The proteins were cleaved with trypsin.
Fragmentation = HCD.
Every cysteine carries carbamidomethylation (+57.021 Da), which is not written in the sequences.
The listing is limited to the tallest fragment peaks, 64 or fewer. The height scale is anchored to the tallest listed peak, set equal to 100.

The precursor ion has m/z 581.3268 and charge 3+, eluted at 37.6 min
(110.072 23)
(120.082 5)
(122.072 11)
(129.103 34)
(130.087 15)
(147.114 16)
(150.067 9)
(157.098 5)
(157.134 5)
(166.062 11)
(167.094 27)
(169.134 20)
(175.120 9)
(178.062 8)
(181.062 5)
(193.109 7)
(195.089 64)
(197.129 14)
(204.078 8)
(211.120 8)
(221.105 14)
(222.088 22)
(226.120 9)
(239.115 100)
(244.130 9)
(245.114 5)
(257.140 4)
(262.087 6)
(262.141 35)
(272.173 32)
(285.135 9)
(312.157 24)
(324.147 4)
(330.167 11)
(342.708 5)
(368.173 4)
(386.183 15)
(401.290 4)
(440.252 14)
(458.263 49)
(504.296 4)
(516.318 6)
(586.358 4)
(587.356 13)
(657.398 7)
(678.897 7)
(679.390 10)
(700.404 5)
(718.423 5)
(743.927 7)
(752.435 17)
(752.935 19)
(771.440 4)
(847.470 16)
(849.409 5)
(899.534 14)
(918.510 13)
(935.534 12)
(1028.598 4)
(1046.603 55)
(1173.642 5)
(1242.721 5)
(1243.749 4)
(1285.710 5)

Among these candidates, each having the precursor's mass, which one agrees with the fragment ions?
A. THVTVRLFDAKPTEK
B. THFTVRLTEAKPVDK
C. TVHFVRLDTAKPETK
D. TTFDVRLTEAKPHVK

Best fit: B
How many b and y ions match? 3 for A, 9 for B, 2 for C and 1 for D.

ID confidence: almost certain, 99%
Annotation: 147.114 (y1 +K), 262.141 (y2 +D), 458.263 (y4 +PV), 586.358 (y5 +K), 657.398 (y6 +A), 678.897 (y12^2+), 752.435 (y13^2+ +F), 239.115 (b2 +TH), 386.183 (b3 +F), 129.103 (y1-H2O), 130.087 (y1-NH3), 244.130 (y2-H2O), 245.114 (y2-NH3), 440.252 (y4-H2O), 743.927 (y13-NH3^2+), 221.105 (b2-H2O), 368.173 (b3-H2O), 211.120 (a2), 312.157 (PVD internal), 504.296 (FTVR internal), 110.072 (immonium H), 120.082 (immonium F), 752.935 (y13^2+ 13C)